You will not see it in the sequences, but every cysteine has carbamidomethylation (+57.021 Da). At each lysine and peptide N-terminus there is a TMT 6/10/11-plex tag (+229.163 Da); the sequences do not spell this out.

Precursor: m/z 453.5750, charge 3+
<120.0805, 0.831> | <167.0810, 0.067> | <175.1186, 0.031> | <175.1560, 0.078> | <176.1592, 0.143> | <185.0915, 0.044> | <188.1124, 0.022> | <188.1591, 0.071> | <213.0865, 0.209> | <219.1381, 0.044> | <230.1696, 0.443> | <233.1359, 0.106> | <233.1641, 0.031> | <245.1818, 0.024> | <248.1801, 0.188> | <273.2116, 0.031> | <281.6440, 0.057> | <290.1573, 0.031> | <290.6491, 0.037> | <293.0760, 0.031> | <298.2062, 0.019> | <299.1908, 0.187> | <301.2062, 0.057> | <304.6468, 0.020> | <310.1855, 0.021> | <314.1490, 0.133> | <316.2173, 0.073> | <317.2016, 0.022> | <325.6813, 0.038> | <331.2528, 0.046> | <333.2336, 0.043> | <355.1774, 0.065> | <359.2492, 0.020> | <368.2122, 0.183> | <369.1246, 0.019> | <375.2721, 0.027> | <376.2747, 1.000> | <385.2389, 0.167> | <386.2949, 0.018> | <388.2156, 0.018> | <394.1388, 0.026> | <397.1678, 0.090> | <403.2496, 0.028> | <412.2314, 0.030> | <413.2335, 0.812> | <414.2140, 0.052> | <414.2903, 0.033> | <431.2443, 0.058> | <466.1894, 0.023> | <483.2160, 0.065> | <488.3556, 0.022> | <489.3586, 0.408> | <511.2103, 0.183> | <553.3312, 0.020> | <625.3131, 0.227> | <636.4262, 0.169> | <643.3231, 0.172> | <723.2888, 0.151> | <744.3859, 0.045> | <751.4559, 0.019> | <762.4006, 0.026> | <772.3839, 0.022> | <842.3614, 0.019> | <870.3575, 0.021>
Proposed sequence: S[Phospho]NPDFLK - very high, 99%
Mods: phosphorylation on S1; Theoretical neutral mass: 1357.7049 Da; Error: -1.2 ppm; Share of listed intensity explained: 64%; Cleavages seen: 6 of 6; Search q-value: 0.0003; Protein: Myosin phosphatase Rho-interacting protein (MPRIP, Q6WCQ1); Protein's organism: Homo sapiens; Measured neutral mass: 1357.703 Da; Residues the ladder does not order: none
Assignments: 376.2747 = y1, 489.3586 = y2, 245.1818 = y2^2, 636.4262 = y3, 751.4559 = y4, 397.1678 = b1, 511.2103 = b2, 723.2888 = b4, 870.3575 = b5, 359.2492 = y1-NH3, 413.2335 = b2-H3PO4, 625.3131 = b4-H3PO4, 772.3839 = b5-H3PO4, 483.2160 = a2, 842.3614 = a5, 185.0915 = int PD-CO, 213.0865 = int PD, 120.0805 = F immonium, 230.1696 = tag ion

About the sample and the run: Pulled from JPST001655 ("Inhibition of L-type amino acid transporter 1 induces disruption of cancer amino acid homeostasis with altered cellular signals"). Sample organism: Homo sapiens. Sample details: material: biliary tract cancer cells; strain: KKU-213; time: 30 min; extract: Fe(III)-IMAC phosphopeptide enrichment. Proteolytic enzyme: trypsin. Run on Q Exactive.